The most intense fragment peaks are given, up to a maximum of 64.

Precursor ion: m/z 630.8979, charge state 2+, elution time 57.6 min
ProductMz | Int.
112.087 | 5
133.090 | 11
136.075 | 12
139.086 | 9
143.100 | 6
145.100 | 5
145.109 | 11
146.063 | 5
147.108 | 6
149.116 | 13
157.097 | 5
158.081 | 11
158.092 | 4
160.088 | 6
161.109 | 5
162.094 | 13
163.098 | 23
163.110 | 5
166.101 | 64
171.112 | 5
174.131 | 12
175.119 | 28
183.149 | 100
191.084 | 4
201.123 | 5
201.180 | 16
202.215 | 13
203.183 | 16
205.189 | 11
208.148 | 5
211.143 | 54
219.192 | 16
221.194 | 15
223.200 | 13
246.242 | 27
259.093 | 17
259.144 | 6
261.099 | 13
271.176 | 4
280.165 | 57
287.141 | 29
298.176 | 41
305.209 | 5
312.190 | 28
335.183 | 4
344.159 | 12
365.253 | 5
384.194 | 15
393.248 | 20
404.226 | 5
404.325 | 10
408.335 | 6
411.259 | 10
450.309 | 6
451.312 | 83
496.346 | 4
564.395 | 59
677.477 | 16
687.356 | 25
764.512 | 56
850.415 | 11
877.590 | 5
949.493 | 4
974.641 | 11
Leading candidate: [Acetyl]-MLPLSLLK[iTRAQ8plex]
P(correct): 99%
Modified residues: acetylation on the N-terminus and an iTRAQ 8-plex tag on K8
Chemical formula: C52[13C]7H105N12[15N]O14S
Calculated monoisotopic mass: 1259.7830 Da
Measured neutral mass: 1259.781 Da
Order not fixed by the main ion series: M1-L2
Peaks accounted for:
y1 451.312
y2 564.395
y4 764.512
b2 287.141
y3 677.477
b3 384.194
y6 974.641
a2 259.144
y5 877.590
whole tag 305.209
a1 146.063

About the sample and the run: Digested with trypsin. Acquired on Q Exactive.